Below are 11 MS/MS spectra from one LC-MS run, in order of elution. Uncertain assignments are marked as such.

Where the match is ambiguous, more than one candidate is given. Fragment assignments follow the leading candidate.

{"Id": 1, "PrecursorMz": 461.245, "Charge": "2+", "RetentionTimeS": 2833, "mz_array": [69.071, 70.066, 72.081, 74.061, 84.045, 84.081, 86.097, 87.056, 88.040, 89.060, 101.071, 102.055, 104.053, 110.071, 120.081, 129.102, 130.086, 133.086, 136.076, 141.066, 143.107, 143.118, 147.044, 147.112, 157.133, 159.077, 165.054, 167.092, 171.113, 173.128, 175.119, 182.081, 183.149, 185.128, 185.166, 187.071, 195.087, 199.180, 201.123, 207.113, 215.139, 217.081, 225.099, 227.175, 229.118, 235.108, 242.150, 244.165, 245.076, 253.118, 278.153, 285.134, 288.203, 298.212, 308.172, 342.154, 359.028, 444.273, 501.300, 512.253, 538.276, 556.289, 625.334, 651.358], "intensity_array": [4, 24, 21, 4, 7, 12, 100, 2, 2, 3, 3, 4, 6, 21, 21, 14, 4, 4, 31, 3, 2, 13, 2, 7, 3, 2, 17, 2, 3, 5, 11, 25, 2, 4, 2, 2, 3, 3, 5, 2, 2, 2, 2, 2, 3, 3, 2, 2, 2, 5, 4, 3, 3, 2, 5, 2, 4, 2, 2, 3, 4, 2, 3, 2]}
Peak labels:
- y1 +Y, 182.081
- y2 +A, 253.118
- b2 +LG, 171.113
- b3 +H, 308.172
- b5 +FT, 556.289
- y2-H2O, 235.108
- b5-H2O, 538.276
- b6-H2O, 651.358
- a2, 143.118
- internal LA-CO, 157.133
- internal GH-CO, 167.092
- internal LA, 185.128
- internal GH, 195.087
- internal TL, 215.139
- internal HF, 285.134
- internal GHF, 342.154
- immonium T, 74.061
- immonium L/I, 86.097
- immonium H, 110.071
- immonium F, 120.081
- immonium Y, 136.076
First choice: LGHFTLAY
Confidence: leaning, 65%
Lower-ranked matches: something unlisted [doubtful, 35%]

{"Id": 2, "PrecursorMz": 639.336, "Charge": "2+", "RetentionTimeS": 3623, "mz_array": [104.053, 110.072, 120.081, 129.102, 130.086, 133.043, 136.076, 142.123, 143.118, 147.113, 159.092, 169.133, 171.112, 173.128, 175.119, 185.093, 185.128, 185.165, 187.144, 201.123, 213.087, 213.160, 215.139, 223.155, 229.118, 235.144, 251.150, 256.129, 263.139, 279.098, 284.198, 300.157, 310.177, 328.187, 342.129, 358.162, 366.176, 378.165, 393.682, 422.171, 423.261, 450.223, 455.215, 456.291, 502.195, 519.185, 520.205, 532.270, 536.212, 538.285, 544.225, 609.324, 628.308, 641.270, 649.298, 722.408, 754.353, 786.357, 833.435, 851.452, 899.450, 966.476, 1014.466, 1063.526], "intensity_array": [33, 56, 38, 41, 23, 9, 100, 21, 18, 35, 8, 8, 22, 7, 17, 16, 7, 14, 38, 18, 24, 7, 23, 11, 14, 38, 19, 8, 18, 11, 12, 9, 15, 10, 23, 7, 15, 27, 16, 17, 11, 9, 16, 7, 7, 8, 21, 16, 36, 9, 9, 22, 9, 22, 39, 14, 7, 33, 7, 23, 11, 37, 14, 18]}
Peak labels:
- y1 +K, 147.113
- y2 +Y, 310.177
- y3 +L, 423.261
- y4 +D, 538.285
- y5 +A, 609.324
- y6 +L, 722.408
- y7 +E, 851.452
- y8 +D, 966.476
- y9 +P, 1063.526
- y9^2, 532.270
- b2 +IT, 215.139
- y1-H2O, 129.102
- y1-NH3, 130.086
- y7-H2O, 833.435
- a2, 187.144
- a3, 284.198
- internal LAD, 300.157
- internal PDE, 342.129
- internal DEL, 358.162
- internal PDEL, 455.215
- immonium Y, 136.076
First choice: ITPDELADLYK
Confidence: confident, 99%

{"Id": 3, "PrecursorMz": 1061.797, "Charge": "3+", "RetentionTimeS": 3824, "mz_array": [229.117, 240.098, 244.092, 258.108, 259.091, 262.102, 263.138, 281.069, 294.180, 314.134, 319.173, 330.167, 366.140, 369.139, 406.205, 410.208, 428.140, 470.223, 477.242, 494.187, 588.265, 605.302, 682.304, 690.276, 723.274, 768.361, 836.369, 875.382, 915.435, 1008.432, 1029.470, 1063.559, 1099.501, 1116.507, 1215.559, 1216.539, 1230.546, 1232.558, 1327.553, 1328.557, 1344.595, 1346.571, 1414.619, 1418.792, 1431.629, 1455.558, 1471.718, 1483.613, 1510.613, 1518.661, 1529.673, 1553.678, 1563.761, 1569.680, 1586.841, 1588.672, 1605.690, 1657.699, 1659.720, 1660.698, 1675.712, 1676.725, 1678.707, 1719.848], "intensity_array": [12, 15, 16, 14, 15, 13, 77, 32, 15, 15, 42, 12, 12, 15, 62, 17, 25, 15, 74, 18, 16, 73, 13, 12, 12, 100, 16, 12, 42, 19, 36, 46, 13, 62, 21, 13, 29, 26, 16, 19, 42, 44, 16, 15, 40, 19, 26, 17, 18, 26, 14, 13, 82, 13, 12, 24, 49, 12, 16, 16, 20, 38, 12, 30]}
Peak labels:
- y3 +GSR, 319.173
- y4 +S, 406.205
- y5 +A, 477.242
- y6 +Q, 605.302
- y7 +Y, 768.361
- y8 +F, 915.435
- y9 +N, 1029.470
- y10 +S, 1116.507
- y11 +N, 1230.546
- y12 +N, 1344.595
- y13 +S, 1431.629
- y14 +S, 1518.661
- y15 +S, 1605.690
- y16 +A, 1676.725
- b10, 1008.432
- y15-NH3, 1588.672
- internal DL, 229.117
- internal EQ-H2O, 240.098
- internal N[Deamidated]GA, 244.092
- internal EQ, 258.108
- internal EE, 259.091
- internal SSS, 262.102
- internal LTD, 330.167
First choice: YSNN[Deamidated]GAALTDLEEQASSSNNSNFYQASGSR
Confidence: leaning, 80%
Lower-ranked matches: YSN[Deamidated]NGAALTDLEEQASSSNNSNFYQASGSR [doubtful, 15%]
These differ only in where the modification sits.

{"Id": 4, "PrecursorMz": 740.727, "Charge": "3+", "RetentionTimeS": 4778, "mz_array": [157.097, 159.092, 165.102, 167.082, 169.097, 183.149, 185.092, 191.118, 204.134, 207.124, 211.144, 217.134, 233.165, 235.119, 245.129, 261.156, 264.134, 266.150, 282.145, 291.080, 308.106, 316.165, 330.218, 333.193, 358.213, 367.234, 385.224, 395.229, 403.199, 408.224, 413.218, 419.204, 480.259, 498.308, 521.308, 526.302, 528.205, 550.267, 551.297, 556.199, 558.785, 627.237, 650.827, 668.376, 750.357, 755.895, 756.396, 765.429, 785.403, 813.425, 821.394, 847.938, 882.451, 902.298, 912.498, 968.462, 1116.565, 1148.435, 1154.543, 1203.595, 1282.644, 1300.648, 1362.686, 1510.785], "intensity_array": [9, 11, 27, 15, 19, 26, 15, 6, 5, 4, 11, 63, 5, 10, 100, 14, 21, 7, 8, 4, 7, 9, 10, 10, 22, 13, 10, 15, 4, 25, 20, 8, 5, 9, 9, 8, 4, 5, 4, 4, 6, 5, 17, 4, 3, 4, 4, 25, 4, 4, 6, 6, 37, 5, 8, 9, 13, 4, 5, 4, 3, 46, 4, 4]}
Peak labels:
- y2 +WK, 333.193
- y3 +F, 480.259
- y4 +A, 551.297
- y6 +AY, 785.403
- y7 +P, 882.451
- y9 +PH, 1116.565
- y9^2, 558.785
- y10 +S, 1203.595
- y11 +P, 1300.648
- y11^2, 650.827
- y13 +PI, 1510.785
- y13^2, 755.895
- y15^2 +PS, 847.938
- b2 +PA, 169.097
- b3 +P, 266.150
- b4 +F, 413.218
- b5 +I, 526.302
- y2-NH3, 316.165
- y9-NH3^2, 550.267
- y11-H2O, 1282.644
- a4, 385.224
- a5, 498.308
- internal PSP-H2O, 264.134
- internal PSP, 282.145
- internal PFI, 358.213
- internal IPSP, 395.229
- internal PAYA, 403.199
- internal PSPH, 419.204
- immonium W, 159.092
- y13^2+i, 756.396
First choice: PAPFIPSPIPSPHPAYAFWK
Confidence: confident, 99%

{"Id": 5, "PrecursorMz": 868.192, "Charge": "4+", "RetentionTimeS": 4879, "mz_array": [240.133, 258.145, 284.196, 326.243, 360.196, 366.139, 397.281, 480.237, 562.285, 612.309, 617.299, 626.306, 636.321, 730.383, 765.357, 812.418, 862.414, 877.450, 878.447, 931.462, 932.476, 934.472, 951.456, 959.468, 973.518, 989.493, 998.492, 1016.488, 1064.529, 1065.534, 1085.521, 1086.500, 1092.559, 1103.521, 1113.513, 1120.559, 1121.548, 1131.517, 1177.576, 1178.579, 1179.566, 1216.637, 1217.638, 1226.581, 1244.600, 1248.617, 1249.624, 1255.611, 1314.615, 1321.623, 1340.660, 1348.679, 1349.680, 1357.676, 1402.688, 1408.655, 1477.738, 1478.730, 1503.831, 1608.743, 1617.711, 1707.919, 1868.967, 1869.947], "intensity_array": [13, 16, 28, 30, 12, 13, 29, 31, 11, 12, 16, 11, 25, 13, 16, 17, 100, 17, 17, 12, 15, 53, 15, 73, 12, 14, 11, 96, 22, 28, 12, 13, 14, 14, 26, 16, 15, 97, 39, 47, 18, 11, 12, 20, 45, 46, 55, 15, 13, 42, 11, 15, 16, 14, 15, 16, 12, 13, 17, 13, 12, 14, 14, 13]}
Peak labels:
- y6, 636.321
- y7 +E, 765.357
- y8 +P, 862.414
- y9 +P, 959.468
- y9^2, 480.237
- y10 +G, 1016.488
- y11 +D, 1131.517
- y12 +I, 1244.600
- y13 +I, 1357.676
- b3 +IVL, 326.243
- b4 +A, 397.281
- y11-H2O, 1113.513
- y12-H2O, 1226.581
- y13-NH3, 1340.660
- internal KE-H2O, 240.133
- internal KE, 258.145
- internal VLA, 284.196
First choice: IVLAVYDLHLNC[Carbamidomethyl]DKESLEIIDGPPES[Formyl]SSSLK
Confidence: doubtful, 10%
Lower-ranked matches: IVLAVYDLHLNC[Carbamidomethyl]DKESLEIIDGPPESS[Formyl]SSLK [doubtful, 10%]; IVLAVYDLHLNC[Carbamidomethyl]DKESLEIIDGPPESSS[Formyl]SLK [doubtful, 10%]; IVLAVYDLHLNC[Carbamidomethyl]DKESLEIIDGPPESSSS[Formyl]LK [doubtful, 10%]; something unlisted [tentative, 60%]
These differ only in where the modification sits.

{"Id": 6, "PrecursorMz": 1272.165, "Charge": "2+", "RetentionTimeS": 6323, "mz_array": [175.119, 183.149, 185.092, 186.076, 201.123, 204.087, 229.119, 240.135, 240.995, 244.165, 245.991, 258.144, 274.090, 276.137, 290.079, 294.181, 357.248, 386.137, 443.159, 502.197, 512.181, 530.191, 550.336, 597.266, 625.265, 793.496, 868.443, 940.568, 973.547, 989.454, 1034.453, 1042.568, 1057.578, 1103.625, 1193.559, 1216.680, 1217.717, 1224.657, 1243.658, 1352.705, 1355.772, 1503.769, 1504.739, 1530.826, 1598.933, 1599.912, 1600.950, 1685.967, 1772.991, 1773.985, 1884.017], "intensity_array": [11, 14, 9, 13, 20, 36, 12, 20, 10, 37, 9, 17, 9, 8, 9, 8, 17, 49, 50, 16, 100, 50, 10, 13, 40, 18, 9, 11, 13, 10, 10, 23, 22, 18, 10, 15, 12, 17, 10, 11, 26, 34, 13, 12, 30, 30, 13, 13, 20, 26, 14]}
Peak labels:
- y2 +PK, 244.165
- y3 +L, 357.248
- y7, 793.496
- y8 +F, 940.568
- y9 +Y, 1103.625
- y14, 1598.933
- y15 +S, 1685.967
- y16 +S, 1772.991
- b3 +C[Pyro-carbamidomethyl]EL, 386.137
- b4 +G, 443.159
- b5 +S, 530.191
- y17-NH3, 1884.017
- y19-NH3^2, 1042.568
- b5-H2O, 512.181
- b6-H2O, 625.265
- a5, 502.197
- internal SP, 185.092
- internal SI, 201.123
- internal LGS-H2O, 240.135
- internal LGS, 258.144
- y16+i, 1773.985
First choice: C[Pyro-carbamidomethyl]ELGSIQSSPATIIYFHVTVLPK
Confidence: leaning, 70%
Lower-ranked matches: something unlisted [doubtful, 30%]

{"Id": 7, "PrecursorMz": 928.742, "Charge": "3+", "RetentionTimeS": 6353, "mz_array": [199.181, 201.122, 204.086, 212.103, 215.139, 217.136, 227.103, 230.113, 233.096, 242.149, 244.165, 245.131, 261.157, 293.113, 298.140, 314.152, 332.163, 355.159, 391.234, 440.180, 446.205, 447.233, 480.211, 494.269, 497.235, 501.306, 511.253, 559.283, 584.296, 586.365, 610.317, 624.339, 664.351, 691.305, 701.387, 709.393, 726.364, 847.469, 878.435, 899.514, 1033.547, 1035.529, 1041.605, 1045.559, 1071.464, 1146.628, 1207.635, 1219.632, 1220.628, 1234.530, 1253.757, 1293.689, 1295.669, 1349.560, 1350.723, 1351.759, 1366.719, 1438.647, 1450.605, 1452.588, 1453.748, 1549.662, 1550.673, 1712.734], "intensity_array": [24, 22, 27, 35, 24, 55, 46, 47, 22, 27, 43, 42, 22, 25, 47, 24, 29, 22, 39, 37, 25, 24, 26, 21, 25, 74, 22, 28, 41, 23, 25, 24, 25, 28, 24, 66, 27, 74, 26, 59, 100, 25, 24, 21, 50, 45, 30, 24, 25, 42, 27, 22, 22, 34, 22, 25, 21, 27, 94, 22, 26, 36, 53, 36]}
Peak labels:
- y2 +NK, 261.157
- y3 +W, 447.233
- y4 +H, 584.296
- y10, 1349.560
- y11 +T, 1450.605
- b9, 1071.464
- b10 +Y, 1234.530
- b13 +VTD, 1549.662
- b14 +Y, 1712.734
- a3, 244.165
- b13+i, 1550.673
First choice: GLTQTMYEFYVTDYGDWEHWNK as its M+1 isotope
Confidence: fairly confident, 90%

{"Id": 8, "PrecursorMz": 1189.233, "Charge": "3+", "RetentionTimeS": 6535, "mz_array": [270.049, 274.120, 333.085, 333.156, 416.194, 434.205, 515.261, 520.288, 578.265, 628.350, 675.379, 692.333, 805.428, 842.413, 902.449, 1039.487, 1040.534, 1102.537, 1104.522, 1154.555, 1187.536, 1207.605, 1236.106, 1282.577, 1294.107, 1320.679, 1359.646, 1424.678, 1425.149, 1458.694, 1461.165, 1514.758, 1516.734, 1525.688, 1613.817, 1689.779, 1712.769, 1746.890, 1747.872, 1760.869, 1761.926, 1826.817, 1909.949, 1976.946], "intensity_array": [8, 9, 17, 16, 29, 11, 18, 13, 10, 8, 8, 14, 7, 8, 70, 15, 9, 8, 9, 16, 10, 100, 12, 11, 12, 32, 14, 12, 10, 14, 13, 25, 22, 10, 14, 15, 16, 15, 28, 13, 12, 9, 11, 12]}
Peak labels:
- y5, 578.265
- y8 +PVQ, 902.449
- y11 +PAH, 1207.605
- y12 +L, 1320.679
- y14 +GH, 1514.758
- y15 +V, 1613.817
- y16 +F, 1760.869
- y18 +TD, 1976.946
- y21^2 +PYA, 1154.555
- y22^2 +Y, 1236.106
- y25^2 +MMD, 1424.678
- y27^2 +LA, 1516.734
- b3 +NAF, 333.156
- b4 +T, 434.205
- b15, 1689.779
- b4-H2O, 416.194
- b5-H2O, 515.261
- b6-H2O, 628.350
First choice: NAFTVLAMMDYPYATDFVGHLPAHPVQVGC[Carbamidomethyl]SR as its M+1 isotope
Confidence: fairly confident, 90%

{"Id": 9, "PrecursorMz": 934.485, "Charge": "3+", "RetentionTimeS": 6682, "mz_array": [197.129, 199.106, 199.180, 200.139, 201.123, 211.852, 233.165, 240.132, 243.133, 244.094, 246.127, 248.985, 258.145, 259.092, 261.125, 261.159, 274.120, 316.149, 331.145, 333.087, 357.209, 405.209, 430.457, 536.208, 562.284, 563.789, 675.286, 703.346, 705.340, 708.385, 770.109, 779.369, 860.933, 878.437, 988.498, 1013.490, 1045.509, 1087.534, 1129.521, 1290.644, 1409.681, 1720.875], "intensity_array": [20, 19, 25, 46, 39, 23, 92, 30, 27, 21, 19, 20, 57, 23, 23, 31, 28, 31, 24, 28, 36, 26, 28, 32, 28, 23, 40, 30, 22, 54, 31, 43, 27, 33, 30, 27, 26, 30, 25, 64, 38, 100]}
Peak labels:
- y6, 708.385
- y12, 1409.681
- y12^2, 705.340
- y15 +PTI, 1720.875
- y15^2, 860.933
- b2 +LF, 261.159
- b4 +SG, 405.209
- y3-H2O, 357.209
- a2, 233.165
- internal SGI-H2O, 240.132
- internal SGI, 258.145
- internal SDL, 316.149
First choice: LFSGIVSDLFPTIKEEEADYGILDK as its M+2 isotope
Confidence: tentative, 60%
Lower-ranked matches: something unlisted [tentative, 40%]

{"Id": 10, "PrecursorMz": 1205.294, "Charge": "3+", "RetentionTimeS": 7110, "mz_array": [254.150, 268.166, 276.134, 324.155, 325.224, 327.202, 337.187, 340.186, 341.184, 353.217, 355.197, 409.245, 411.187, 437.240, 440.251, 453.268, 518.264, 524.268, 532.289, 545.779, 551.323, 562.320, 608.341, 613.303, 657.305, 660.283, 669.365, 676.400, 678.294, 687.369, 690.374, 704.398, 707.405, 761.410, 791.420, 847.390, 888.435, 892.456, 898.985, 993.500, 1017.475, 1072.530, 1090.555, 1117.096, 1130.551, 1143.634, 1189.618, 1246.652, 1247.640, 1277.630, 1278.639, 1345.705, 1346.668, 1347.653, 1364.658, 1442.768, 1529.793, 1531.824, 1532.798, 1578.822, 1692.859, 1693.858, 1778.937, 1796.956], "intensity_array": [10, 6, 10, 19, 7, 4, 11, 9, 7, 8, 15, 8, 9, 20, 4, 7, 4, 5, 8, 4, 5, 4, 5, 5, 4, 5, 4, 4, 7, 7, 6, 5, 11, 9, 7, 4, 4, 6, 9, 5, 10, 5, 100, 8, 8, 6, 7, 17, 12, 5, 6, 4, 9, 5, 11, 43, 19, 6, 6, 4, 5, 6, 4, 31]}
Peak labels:
- y5, 562.320
- y6 +Q, 690.374
- y7 +A, 761.410
- y8 +M, 892.456
- y9 +T, 993.500
- y10 +P, 1090.555
- y10^2, 545.779
- y11 +V, 1189.618
- y12 +G, 1246.652
- y13 +V, 1345.705
- y14 +P, 1442.768
- y15 +S, 1529.793
- y18 +PGL, 1796.956
- y18^2, 898.985
- b4, 518.264
- b5 +C[Carbamidomethyl], 678.294
- b8 +PEL, 1017.475
- b9 +L, 1130.551
- b10 +F, 1277.630
- b11 +S, 1364.658
- y10-H2O, 1072.530
- y18-H2O, 1778.937
- b5-H2O, 660.283
- b11-H2O, 1346.668
- b11-NH3, 1347.653
- internal PVG, 254.150
- internal IPG, 268.166
- internal FQ, 276.134
- internal PEL, 340.186
- internal SPVG, 341.184
- internal PVGV, 353.217
- internal PGLS, 355.197
- internal PEIP, 437.240
- internal PELL, 453.268
- internal PTMAQQ, 657.305
- internal PELLFS, 687.369
- b10+i, 1278.639
First choice: ELFQC[Carbamidomethyl]PELLFSP[Oxidation]PEIPGLSPVGVPTMAQQSLSK as its M+1 isotope
Confidence: tentative, 40%
Lower-ranked matches: ELFQC[Carbamidomethyl]PELLFSPP[Oxidation]EIPGLSPVGVPTMAQQSLSK as its M+1 isotope [tentative, 40%]; something unlisted [doubtful, 20%]
These differ only in where the modification sits.

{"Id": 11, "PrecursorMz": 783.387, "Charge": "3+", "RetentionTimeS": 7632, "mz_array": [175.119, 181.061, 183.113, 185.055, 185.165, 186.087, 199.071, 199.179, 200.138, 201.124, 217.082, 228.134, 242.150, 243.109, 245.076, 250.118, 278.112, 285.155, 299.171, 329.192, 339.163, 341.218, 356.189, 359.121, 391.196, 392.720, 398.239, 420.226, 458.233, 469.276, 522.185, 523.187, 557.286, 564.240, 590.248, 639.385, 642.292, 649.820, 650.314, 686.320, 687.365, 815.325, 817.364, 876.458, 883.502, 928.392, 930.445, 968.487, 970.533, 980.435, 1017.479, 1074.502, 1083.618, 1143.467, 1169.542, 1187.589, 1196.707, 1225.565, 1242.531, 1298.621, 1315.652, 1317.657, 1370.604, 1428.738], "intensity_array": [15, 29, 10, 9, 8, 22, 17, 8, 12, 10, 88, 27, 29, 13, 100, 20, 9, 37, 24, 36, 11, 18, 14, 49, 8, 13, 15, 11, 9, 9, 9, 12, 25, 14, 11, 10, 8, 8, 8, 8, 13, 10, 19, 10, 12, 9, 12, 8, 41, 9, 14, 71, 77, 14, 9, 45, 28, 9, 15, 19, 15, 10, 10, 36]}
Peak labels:
- y3 +C[Carbamidomethyl]IK, 420.226
- y4 +H, 557.286
- y5 +E, 686.320
- y6 +M, 817.364
- y7 +I, 930.445
- y8 +S, 1017.479
- y9 +G, 1074.502
- y10 +L, 1187.589
- y11 +Q, 1315.652
- y12 +L, 1428.738
- b2 +DE, 245.076
- b3 +N, 359.121
- b4 +Y, 522.185
- y11-NH3, 1298.621
- y11-NH3^2, 649.820
- a2, 217.082
- internal SI-H2O, 183.113
- internal NA, 186.087
- internal IN-CO, 200.138
- internal SI, 201.124
- internal IN, 228.134
- internal LQ, 242.150
- internal NY-CO, 250.118
- internal NY, 278.112
- internal NAV, 285.155
- internal INA, 299.171
- internal VLQ, 341.218
- internal NYI, 391.196
- internal INAV, 398.239
- b4+i, 523.187
First choice: DENYINAVLQLGSIMEHC[Carbamidomethyl]IK as its M+1 isotope
Confidence: confident, 99%

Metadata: The specimen is from Ovis aries. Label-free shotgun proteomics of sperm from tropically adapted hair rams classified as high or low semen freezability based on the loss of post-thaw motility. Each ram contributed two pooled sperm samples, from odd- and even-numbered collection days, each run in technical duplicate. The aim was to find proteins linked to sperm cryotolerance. Sample conditions: strain: hair sheep. The enzyme used for digestion was trypsin. The measurements were made on Q Exactive Plus.